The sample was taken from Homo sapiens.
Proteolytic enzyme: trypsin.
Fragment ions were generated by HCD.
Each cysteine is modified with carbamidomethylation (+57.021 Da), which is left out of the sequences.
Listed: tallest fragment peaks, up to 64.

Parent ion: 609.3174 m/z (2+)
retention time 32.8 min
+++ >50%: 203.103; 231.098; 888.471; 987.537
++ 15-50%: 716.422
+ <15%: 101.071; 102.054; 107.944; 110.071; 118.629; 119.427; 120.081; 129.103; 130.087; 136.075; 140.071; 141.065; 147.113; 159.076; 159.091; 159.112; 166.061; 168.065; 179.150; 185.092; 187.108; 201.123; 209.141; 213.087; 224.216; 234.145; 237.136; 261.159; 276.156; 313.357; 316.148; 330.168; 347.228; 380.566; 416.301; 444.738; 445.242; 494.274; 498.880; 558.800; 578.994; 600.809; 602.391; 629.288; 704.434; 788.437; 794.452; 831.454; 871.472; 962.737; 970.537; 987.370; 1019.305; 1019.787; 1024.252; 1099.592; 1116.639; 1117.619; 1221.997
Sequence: TEVGDNWRLK
Conf.: confident
Competing matches: -
Modified residues: none
Precursor error: +0.2 ppm
Source protein: Protein Hook homolog 3 (HOOK3, Q86VS8)
Location: 63-72
Organism: Homo sapiens
Assigned peaks:
b2	231.098
y7	888.471
a2	203.103
y8	987.537
y5	716.422
y1	147.113
y6	831.454
y8^2	494.274
y1-H2O	129.103
y1-NH3	130.087
b3	330.168
imm(E)	102.054
y9^2	558.800
b2-H2O	213.087
y3	416.301
imm(W)	159.091
precursor-NH3^2	600.809
y7^2	444.738